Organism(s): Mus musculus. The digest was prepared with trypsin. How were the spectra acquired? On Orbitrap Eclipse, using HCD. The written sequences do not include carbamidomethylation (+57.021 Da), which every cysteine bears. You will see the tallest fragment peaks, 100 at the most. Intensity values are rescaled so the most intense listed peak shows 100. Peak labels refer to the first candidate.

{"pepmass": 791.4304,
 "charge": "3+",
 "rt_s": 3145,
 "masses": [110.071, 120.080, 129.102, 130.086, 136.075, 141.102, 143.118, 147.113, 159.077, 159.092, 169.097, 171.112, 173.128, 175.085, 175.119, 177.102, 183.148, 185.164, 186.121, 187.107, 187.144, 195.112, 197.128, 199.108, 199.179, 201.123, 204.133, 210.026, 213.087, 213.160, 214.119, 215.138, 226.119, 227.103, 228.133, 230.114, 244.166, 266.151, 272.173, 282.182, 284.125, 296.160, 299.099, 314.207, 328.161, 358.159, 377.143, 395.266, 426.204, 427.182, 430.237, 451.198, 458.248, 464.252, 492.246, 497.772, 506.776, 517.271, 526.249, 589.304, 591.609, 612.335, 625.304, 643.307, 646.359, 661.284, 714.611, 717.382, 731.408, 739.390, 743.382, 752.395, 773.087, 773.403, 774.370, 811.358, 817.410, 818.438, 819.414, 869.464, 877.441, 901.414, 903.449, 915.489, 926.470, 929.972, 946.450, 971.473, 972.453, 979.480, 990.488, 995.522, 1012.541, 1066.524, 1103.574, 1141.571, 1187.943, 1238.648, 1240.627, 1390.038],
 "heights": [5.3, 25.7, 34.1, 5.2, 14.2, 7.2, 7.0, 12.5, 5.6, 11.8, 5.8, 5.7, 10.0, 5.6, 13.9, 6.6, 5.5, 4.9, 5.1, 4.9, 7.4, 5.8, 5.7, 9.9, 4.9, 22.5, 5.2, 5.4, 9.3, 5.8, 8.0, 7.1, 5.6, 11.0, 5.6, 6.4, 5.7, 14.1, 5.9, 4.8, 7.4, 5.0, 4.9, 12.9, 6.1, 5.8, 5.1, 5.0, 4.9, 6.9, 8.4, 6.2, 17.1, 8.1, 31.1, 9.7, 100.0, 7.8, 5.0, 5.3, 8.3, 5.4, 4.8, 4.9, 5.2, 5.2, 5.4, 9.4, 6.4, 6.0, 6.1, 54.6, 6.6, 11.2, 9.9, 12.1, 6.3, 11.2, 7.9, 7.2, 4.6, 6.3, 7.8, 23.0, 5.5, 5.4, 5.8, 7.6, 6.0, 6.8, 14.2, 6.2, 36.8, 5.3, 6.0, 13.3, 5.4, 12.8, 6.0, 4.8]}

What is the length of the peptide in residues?
Its length is 23 residues.

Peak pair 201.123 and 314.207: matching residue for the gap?
The two peaks differ by 113.084; this matches leucine or isoleucine (L/I), residue mass 113.084.

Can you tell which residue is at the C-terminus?
R, arginine.

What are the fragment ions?
175.12 (y1 +R) | 430.24 (y4 +PAS) | 517.27 (y5 +S) | 717.38 (y7 +SI) | 818.44 (y8 +T) | 915.49 (y9 +P) | 458.25 (y9++) | 1012.54 (y10 +P) | 506.78 (y10++) | 1141.57 (y11 +E) | 1238.65 (y12 +P) | 752.40 (y15++ +PPA) | 201.12 (b2 +SL) | 314.21 (b3 +L) | 995.52 (y10-NH3) | 497.77 (y10-H2O++) | 743.38 (y15-H2O++) | 395.27 (b4-H2O) | 173.13 (a2) | 266.15 (int. PPA) | 296.16 (int. PPT) | 358.16 (int. LDE) | 492.25 (int. PPAPE)

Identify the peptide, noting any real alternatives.
SLLVLDEVPPAPEPPTSISPASR [firm]

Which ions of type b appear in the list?
b2 and b3.